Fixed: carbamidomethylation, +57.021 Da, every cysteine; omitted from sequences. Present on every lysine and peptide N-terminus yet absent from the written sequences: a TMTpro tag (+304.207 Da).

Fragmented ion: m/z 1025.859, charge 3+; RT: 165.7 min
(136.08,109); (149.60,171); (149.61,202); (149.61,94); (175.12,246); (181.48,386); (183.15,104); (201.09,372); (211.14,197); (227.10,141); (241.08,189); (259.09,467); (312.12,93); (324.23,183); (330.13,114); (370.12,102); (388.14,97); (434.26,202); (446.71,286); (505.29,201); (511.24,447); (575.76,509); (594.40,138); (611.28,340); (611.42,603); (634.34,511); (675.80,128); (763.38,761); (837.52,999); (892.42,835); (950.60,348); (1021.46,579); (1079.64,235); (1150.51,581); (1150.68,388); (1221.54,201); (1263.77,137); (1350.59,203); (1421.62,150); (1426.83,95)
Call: EAEEEEEAEAVEYLAELPEPLLLR - secure
Modified residues: only the fixed ones
Elemental formula: C130[13C]7H216N28[15N]2O49
Monoisotopic mass: 3074.5508 Da
Intensity explained: 79%
Backbone bonds with an ion: 18 of 23
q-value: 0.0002
Source protein: F-box only protein 2 (Fbxo2, Q80UW2)
Position in protein: 38-61
Species: Mus musculus
Interpreted peaks:
ion	m/z
y7	837.52
b5	892.42
b4	763.38
y5	611.42
b7	1150.51
b6	1021.46
b3	634.34
int EE	259.09
y10	1150.68
int AE	201.09
y8	950.60
y1	175.12
y9	1079.64
b9	1350.59
b1	434.26
b8	1221.54
b2	505.29
int LP	211.14
int EE-H2O	241.08
int PLL	324.23
b10	1421.62
int PE	227.10
y5-NH3	594.40
y11	1263.77
int AEE	330.13
immonium Y	136.08
int LP-CO	183.15
int EEE-H2O	370.12
int EEE	388.14
y12	1426.83
int AEE-H2O	312.12

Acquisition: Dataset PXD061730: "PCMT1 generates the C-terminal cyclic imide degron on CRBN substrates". Organisms in this study: Homo sapiens and Mus musculus. Sample conditions: run type: fraction series; material: hippocampus; tmt channels: wild type and Crbn knockout mice (4 each); fraction: 10. The proteins had been digested by trypsin. MS instrument: Orbitrap Eclipse | fragmentation: HCD.